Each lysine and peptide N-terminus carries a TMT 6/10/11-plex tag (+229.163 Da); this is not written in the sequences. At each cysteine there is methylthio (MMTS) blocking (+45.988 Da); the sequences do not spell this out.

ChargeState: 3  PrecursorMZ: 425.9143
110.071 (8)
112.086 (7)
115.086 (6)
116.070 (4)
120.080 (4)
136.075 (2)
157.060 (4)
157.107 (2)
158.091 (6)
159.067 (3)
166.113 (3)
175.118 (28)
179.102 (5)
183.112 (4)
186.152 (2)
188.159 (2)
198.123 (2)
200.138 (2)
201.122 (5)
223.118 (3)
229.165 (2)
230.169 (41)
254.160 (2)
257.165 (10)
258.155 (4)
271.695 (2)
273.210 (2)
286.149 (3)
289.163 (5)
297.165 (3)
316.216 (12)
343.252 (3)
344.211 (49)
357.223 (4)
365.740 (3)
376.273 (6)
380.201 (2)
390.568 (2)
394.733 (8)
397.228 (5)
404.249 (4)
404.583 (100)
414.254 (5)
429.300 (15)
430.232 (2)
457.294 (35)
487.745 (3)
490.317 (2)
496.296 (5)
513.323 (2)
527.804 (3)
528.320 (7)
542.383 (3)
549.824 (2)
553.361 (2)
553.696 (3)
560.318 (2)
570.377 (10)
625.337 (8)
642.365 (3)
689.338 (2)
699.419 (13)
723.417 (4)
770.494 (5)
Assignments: 175.118 = y1 +R; 166.113 = y2²⁺ +R; 289.163 = y4²⁺ +VM(ox); 344.211 = b1 +N; 457.294 = b2 +L; 570.377 = b3 +I; 699.419 = b4 +E; 157.107 = y1-H2O; 158.091 = y1-NH3; 414.254 = y3-CH4SO; 513.323 = y4-CH4SO; 257.165 = y4-CH4SO²⁺; 642.365 = y5-CH4SO; 689.338 = y5-NH3; 316.216 = a1; 429.300 = a2; 542.383 = a3; 404.583 = prec-CH4SO³⁺; 112.086 = imm(R-NH3); 230.169 = whole tag
Candidates, best first:
1. NLIEVM(ox)RR, 98%
PTMs: oxidation on M6
Monoisotopic mass: 1274.7332 Da
Mass error: -9.5 ppm
Matched intensity: 68%
Bond coverage: 6 of 7
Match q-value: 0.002
Residues whose order the peaks leave open: V5-M6

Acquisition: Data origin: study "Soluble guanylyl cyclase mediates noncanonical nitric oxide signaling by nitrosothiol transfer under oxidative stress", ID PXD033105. The study's record names Mus musculus and Rattus norvegicus. enzyme=trypsin. Spectrometer: Q Exactive HF.